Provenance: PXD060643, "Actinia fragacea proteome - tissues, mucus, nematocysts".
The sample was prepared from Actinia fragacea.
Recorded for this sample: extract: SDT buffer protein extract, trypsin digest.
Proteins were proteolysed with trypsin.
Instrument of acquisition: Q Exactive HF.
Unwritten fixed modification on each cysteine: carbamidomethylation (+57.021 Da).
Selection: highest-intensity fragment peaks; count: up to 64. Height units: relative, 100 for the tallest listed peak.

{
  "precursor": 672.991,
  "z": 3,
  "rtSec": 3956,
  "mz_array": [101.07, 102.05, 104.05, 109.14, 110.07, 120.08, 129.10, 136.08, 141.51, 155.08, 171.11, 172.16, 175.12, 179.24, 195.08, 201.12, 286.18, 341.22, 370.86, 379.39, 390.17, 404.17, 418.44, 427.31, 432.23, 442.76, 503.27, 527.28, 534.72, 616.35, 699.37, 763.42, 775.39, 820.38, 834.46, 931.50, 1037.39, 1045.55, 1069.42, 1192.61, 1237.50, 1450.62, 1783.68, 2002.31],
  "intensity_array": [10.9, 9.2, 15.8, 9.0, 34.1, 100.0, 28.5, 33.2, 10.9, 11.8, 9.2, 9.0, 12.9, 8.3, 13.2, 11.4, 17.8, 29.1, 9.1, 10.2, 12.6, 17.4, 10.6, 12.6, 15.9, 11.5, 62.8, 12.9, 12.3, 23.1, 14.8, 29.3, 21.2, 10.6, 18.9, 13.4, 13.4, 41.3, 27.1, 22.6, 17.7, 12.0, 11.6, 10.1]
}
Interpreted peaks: 175.12 y1 +R, 432.23 y3 +WA, 503.27 y4 +A, 616.35 y5 +L, 763.42 y6 +F, 834.46 y7 +A, 931.50 y8 +P, 1045.55 y10 +GG, 1192.61 y11 +F, 404.17 b7-H2O 2+, 1069.42 b10-NH3, 534.72 b10-H2O 2+, 1237.50 b12-NH3, 101.07 a1, 155.08 internal-GP, 102.05 immonium E, 110.07 immonium H, 120.08 immonium F
Best candidate: QEDLDSHFGGPAFLAWAR - confident
Modified residues: none
Elemental formula: C92H129N25O27
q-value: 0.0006